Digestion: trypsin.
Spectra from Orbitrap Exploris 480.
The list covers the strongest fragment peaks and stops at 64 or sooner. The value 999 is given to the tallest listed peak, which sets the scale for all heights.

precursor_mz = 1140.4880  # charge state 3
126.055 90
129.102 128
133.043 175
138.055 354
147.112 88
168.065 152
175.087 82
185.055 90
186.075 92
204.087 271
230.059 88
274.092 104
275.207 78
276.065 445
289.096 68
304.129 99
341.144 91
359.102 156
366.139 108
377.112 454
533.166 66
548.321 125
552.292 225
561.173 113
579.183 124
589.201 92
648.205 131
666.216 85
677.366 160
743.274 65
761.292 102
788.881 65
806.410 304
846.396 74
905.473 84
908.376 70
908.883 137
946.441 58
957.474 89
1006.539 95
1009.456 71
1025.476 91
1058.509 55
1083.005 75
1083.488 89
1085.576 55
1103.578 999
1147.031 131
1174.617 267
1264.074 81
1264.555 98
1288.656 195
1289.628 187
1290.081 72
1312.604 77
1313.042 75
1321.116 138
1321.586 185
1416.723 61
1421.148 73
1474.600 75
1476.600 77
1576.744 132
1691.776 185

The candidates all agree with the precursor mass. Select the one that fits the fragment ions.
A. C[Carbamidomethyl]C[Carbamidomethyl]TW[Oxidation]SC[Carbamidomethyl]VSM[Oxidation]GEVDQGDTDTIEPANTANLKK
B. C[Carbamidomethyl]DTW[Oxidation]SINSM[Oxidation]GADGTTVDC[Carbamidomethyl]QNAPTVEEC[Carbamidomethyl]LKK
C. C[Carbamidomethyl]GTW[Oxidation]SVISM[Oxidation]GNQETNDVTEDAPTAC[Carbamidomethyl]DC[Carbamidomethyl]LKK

B: C[Carbamidomethyl]DTW[Oxidation]SINSM[Oxidation]GADGTTVDC[Carbamidomethyl]QNAPTVEEC[Carbamidomethyl]LKK.

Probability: 90%
Fragment assignments: 147.112 = y1, 275.207 = y2, 548.321 = y4, 677.366 = y5, 806.410 = y6, 905.473 = y7, 1006.539 = y8, 1103.578 = y9, 552.292 = y9(2+), 1174.617 = y10, 1288.656 = y11, 1416.723 = y12, 1576.744 = y13, 788.881 = y13(2+), 1691.776 = y14, 846.396 = y14(2+), 946.441 = y16(2+), 1025.476 = y18(2+), 1083.005 = y19(2+), 1147.031 = y21(2+), 1264.074 = y23(2+), 1421.148 = y26(2+), 276.065 = b2, 377.112 = b3, 579.183 = b4, 666.216 = b5, 129.102 = y1-H2O, 1085.576 = y9-H2O, 359.102 = b3-H2O, 561.173 = b4-H2O, 648.205 = b5-H2O, 761.292 = b6-H2O, 133.043 = a1, 289.096 = internal C[Carbamidomethyl]Q, 304.129 = internal TW[Oxidation]